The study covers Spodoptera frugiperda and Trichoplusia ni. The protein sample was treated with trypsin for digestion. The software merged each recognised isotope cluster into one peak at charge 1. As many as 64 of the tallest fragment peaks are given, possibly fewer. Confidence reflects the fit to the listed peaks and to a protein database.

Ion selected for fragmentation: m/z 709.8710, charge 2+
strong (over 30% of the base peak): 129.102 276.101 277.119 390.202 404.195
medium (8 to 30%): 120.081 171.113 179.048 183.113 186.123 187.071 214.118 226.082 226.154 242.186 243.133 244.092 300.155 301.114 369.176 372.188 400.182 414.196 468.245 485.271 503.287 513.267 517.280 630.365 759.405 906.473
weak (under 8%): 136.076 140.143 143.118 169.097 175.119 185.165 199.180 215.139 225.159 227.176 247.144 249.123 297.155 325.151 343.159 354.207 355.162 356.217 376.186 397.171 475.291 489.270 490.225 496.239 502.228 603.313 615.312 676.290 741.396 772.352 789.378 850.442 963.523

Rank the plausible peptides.
IGENVFEIIKPC[Carbamidomethyl] (99%)

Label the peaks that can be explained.
Imm-F (120.08); a2 (143.12); b2 (171.11); y1 (179.05); y2 (276.10); b3 (300.16); internal-GEN (301.11); internal-ENV-H2O (325.15); internal-ENV (343.16); internal-EII (356.22); internal-VFE (376.19); internal-FEI (390.20); b4-NH3 (397.17); internal-GENV (400.18); y3 (404.20); b4 (414.20); a5 (485.27); internal-VFEI (489.27); internal-ENVF (490.23); b5-NH3 (496.24); internal-FEII (503.29); b5 (513.27); y4 (517.28); y5 (630.37); y6-H2O (741.40); y6 (759.41); b7-NH3 (772.35); b7 (789.38); y7 (906.47)